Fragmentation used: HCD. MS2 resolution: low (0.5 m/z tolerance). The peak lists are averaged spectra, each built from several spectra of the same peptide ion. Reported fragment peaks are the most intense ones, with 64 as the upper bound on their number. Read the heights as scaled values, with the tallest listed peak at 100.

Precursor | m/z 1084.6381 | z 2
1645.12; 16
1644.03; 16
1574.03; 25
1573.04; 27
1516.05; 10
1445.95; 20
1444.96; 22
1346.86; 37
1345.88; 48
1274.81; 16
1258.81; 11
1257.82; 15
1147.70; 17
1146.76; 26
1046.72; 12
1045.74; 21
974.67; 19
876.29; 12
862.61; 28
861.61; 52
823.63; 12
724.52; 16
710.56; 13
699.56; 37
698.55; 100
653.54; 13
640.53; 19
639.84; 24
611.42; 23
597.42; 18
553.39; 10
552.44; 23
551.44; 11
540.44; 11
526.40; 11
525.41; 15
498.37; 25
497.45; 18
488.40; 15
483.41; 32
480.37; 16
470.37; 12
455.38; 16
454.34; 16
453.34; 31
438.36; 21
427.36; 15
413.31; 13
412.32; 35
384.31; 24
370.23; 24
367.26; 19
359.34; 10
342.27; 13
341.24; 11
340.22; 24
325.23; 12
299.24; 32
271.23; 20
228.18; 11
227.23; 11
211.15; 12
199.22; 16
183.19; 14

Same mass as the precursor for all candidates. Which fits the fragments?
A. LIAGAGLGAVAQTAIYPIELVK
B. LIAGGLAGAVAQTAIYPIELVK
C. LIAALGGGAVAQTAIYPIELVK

The answer is B. Matching the b and y ions to the spectrum gives 17 for A, 19 for B and 16 for C.

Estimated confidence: secure, 99%
Annotated peaks: 359.34 (y3), 488.40 (y4), 698.55 (y6), 861.61 (y7), 974.67 (y8), 1045.74 (y9), 1146.76 (y10), 1274.81 (y11), 1345.88 (y12), 1444.96 (y13), 1516.05 (y14), 1573.04 (y15), 1644.03 (y16), 227.23 (b2), 412.32 (b5), 525.41 (b6), 653.54 (b8), 724.52 (b9), 823.63 (b10), 228.18 (y2-H2O), 342.27 (y3-NH3), 470.37 (y4-H2O), 1257.82 (y11-NH3), 199.22 (a2), 384.31 (a5), 497.45 (a6), 413.31 (b5 isotope), 699.56 (y6 isotope), 862.61 (y7 isotope), 1046.72 (y9 isotope), 1147.70 (y10 isotope), 1258.81 (y11-NH3 isotope), 1346.86 (y12 isotope), 1445.95 (y13 isotope), 1574.03 (y15 isotope), 1645.12 (y16 isotope)